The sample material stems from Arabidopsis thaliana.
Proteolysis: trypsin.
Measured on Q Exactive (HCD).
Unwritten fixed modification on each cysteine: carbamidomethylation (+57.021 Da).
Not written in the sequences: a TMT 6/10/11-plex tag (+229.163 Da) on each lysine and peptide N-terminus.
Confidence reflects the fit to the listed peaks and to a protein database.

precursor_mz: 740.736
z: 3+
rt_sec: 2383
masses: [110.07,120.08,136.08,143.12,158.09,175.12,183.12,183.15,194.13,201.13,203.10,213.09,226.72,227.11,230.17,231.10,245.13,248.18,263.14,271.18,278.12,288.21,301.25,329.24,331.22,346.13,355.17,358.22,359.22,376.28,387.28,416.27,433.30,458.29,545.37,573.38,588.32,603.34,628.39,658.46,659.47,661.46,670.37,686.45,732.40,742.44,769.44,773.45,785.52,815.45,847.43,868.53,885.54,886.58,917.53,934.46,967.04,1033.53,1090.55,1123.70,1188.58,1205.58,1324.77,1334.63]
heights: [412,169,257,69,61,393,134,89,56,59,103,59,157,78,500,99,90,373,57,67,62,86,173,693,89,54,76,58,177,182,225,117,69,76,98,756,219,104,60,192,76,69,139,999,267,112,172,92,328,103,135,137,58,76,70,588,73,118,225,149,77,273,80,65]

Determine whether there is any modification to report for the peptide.
Yes. The peptide carries the following: deamidation on N8.

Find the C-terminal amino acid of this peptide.
Arginine (R)

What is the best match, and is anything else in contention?
VPFIVTEN(deam)GVSDETDVIR (confident)

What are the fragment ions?
* 120.08 = immonium F
* 158.09 = y1-NH3+
* 175.12 = y1+
* 183.12 = internal VT-H2O
* 201.13 = internal VT
* 203.10 = internal TE-CO
* 213.09 = internal TE-H2O
* 230.17 = intact tag
* 231.10 = internal TE
* 245.13 = internal PF
* 271.18 = y2-NH3+
* 288.21 = y2+
* 301.25 = a1+
* 329.24 = b1+
* 346.13 = internal TEN(deam)
* 358.22 = internal PFI
* 387.28 = y3+
* 545.37 = a3+
* 658.46 = a4+
* 659.47 = a4+ M+1
* 686.45 = b4+
* 732.40 = y6+
* 785.52 = b5+
* 847.43 = y7+
* 934.46 = y8+
* 1033.53 = y9+
* 1090.55 = y10+
* 1205.58 = y11+
* 1334.63 = y12+

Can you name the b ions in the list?
b1, b4 and b5.

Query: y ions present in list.
y1, y2, y3, y6, y7, y8, y9, y10, y11 and y12.

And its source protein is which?
Galactolipid galactosyltransferase SFR2, chloroplastic (SFR2, Q93Y07), residues 423 to 440 (shared; other genes: 1).